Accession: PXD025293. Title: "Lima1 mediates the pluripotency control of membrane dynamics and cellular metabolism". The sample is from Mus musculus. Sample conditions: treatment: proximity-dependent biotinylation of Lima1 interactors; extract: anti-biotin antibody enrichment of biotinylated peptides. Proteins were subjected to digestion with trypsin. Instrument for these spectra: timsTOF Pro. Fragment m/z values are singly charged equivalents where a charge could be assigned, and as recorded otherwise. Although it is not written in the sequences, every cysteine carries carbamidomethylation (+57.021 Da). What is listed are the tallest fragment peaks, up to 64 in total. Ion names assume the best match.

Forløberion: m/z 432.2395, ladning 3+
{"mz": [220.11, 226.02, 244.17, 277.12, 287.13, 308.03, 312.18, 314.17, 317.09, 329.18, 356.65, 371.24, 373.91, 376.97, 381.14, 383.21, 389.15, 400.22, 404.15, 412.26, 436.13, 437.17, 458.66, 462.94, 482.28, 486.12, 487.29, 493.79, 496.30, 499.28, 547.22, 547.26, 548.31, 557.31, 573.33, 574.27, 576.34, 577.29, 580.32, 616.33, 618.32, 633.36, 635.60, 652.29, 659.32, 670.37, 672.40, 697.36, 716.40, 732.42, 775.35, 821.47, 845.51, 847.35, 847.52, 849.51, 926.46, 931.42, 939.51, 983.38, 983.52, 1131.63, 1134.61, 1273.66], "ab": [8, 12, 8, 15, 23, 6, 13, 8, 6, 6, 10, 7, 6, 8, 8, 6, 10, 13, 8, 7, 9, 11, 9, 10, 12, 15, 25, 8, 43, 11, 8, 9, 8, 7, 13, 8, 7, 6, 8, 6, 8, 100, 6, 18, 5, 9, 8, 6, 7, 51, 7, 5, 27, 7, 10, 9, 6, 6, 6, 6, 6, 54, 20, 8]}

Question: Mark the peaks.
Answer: 312.18 is y2; 383.21 is y3; 496.30 is y4; 633.36 is y5; 732.42 is y6; 845.51 is y7; 487.29 is y8^2; 1131.63 is y10; 983.52 is b9; 616.33 is y5-NH3; 557.31 is y10-H2O^2; 287.13 is int GTQ; 400.22 is int GTQL

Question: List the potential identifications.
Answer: YGTQLVHLAHR
Reliability: 99%

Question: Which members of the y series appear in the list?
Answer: y2, y3, y4, y5, y6, y7, y8 and y10.

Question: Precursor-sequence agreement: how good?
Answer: Referenced to the computed m/z of 432.2387, the error is +1.9 ppm.

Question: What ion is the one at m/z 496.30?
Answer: The ion y4 accounts for m/z 496.30: the last 4 residues (LAHR), charge 1+.